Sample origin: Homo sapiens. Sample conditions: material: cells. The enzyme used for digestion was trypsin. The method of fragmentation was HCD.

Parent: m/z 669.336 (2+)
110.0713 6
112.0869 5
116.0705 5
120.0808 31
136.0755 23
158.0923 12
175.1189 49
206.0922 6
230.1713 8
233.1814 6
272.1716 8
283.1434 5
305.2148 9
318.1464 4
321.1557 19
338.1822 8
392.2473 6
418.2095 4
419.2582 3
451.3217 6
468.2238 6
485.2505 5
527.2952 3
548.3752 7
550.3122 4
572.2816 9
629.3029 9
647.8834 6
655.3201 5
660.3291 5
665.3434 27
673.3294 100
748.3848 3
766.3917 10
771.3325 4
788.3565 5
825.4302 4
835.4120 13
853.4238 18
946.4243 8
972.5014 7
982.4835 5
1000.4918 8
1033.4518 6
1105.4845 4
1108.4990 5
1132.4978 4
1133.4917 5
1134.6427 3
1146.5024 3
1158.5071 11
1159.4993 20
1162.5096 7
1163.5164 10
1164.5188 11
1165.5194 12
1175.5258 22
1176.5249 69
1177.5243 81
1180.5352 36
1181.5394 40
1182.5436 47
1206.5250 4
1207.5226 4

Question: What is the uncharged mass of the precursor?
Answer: M = (m/z − 1.00728) × 2 = 1336.657 Da.

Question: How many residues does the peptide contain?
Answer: A total of 9 residues.

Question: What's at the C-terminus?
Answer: R, arginine.

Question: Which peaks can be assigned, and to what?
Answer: 112.0869 (imm. R-17), 120.0808 (imm. F), 136.0755 (imm. Y), 158.0923 (y1-17), 175.1189 (y1), 305.2148 (intact tag), 321.1557 (y2-17), 338.1822 (y2), 392.2473 (b1), 468.2238 (y3-17), 485.2505 (y3), 550.3122 (b3), 572.2816 (y4), 655.3201 (y5-18), 660.3291 (precursor-18^2), 665.3434 (b4), 673.3294 (y5), 748.3848 (b5-18), 766.3917 (b5), 771.3325 (y6-17), 788.3565 (y6), 825.4302 (a6), 835.4120 (b6-18), 853.4238 (b6), 946.4243 (y8), 972.5014 (a7), 982.4835 (b7-18), 1000.4918 (b7)

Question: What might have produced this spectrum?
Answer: [TMTpro]-SGTDTSFYR
Assignment confidence: 0.99